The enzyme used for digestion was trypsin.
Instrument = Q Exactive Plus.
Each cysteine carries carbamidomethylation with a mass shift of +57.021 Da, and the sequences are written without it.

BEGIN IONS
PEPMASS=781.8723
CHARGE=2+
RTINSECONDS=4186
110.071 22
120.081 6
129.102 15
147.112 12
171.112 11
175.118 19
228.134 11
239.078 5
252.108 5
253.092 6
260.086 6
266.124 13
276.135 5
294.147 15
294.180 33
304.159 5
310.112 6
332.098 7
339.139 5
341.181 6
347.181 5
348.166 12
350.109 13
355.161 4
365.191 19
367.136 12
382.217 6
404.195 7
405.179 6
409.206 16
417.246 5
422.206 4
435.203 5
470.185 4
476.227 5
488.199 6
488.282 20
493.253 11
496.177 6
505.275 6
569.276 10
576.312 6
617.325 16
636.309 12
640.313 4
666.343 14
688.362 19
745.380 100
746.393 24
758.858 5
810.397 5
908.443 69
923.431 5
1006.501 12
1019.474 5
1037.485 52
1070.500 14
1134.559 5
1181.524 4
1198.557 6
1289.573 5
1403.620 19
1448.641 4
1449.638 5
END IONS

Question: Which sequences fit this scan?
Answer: LNHQMEGLAFQM(+15.99)K (confidence 0.90)

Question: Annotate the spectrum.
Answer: [(147.112, "y1"), (294.147, "y2"), (422.206, "y3"), (569.276, "y4"), (640.313, "y5"), (1070.500, "y9"), (1198.557, "y10"), (1449.638, "y12"), (228.134, "b2"), (365.191, "b3"), (493.253, "b4"), (923.431, "b8"), (129.102, "y1-H2O"), (276.135, "y2-H2O"), (404.195, "y3-H2O"), (405.179, "y3-NH3"), (505.275, "y4-CH4SO"), (576.312, "y5-CH4SO"), (1006.501, "y9-CH4SO"), (1134.559, "y10-CH4SO"), (1181.524, "y10-NH3"), (347.181, "b3-H2O"), (348.166, "b3-NH3"), (476.227, "b4-NH3"), (110.071, "imm H"), (120.081, "imm F")]